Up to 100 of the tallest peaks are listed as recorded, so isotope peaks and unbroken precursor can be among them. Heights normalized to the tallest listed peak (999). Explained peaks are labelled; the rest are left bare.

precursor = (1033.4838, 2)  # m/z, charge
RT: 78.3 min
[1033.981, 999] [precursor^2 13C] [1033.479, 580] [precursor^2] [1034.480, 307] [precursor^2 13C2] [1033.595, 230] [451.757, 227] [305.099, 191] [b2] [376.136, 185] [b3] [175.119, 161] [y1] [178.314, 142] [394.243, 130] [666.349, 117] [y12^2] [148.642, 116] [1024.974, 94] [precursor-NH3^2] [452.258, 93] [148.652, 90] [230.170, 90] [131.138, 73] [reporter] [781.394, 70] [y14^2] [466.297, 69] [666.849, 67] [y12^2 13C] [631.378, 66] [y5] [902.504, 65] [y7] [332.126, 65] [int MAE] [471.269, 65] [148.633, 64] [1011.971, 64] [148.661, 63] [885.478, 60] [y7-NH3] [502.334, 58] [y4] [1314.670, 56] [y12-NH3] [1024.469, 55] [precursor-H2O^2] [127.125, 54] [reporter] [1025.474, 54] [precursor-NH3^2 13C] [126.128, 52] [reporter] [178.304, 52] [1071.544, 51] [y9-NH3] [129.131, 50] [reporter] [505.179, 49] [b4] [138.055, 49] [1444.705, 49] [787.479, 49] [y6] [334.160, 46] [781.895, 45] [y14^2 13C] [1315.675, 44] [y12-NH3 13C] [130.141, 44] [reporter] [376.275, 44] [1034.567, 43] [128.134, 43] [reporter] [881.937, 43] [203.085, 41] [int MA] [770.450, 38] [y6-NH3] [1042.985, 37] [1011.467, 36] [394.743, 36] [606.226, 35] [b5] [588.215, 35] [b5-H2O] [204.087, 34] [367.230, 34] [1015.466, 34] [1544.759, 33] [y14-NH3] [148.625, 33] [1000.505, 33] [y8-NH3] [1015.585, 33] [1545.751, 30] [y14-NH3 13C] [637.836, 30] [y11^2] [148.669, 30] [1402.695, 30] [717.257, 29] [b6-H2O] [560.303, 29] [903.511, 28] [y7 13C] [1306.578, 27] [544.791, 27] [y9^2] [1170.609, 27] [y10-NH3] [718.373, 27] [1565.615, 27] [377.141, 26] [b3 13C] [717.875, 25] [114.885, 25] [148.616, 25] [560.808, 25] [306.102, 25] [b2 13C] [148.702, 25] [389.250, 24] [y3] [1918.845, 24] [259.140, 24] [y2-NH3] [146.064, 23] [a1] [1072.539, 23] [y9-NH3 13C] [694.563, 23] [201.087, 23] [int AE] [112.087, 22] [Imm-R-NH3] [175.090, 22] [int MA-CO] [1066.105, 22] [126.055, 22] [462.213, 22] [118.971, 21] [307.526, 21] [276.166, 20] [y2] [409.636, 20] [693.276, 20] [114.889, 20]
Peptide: [Acetyl]-MMAETEGSVADDRELITR
Assignment confidence: confident
Not ruled out: none
PTMs: acetylation on the N-terminus; Molecular formula: C83H140N24O33S2; Mass error: +3.6 ppm; Bond coverage: 14 of 17; Neutral mass: 2064.953 Da

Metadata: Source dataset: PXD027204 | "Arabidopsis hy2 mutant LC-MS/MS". In terms of species, the sample is from Arabidopsis thaliana. Proteins were cut into peptides with trypsin. The spectra come from Orbitrap Fusion Lumos, and fragmentation was by HCD.